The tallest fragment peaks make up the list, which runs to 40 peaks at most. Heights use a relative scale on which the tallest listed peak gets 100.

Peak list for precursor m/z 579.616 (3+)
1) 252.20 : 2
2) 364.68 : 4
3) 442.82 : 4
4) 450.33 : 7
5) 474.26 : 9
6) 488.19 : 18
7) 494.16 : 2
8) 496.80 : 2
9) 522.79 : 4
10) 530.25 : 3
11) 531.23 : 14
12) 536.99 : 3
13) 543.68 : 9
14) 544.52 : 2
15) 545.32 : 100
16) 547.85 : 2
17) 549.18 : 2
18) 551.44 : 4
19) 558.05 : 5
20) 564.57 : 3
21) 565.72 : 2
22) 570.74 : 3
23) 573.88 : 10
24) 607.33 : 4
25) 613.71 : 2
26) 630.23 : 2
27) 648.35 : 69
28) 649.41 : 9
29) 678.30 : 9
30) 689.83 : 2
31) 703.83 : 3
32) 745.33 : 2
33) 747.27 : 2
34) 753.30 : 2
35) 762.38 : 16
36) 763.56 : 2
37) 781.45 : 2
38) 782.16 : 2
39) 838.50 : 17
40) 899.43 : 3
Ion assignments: 545.32 (b7²⁺); 648.35 (y6); 488.19 (b6²⁺); 838.50 (b5); 762.38 (y7); 573.88 (prec-H2O³⁺); 678.30 (b4); 649.41 (y6+i); 450.33 (y8²⁺); 551.44 (y5); 607.33 (b3); 703.83 (b10²⁺); 530.25 (y9²⁺); 899.43 (y8); 494.16 (y4); 763.56 (y7+i)
Top candidate: [+229.1629]-DYVAC[+57.0215]HNPGYVGR, 99%
Modifications: a TMT 6/10/11-plex tag on the N-terminus and carbamidomethylation on C5
Explained intensity: 76%
Specificity: one end was not made by the enzyme
Order not shown by the fragments: D1-V3, V11-R13

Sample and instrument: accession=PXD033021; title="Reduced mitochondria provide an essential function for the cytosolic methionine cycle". Derived from Paratrimastix pyriformis. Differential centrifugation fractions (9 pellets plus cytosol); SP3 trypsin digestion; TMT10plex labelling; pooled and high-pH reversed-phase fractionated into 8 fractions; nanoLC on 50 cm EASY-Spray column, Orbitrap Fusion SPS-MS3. Sample details: material: cells; tmt channels: differential centrifugation subcellular fractions (LOPIT). Proteins were subjected to digestion with trypsin. Spectra from Orbitrap Fusion, fragmentation method CID. Fragments were measured at unit resolution, so match them within 0.5 m/z.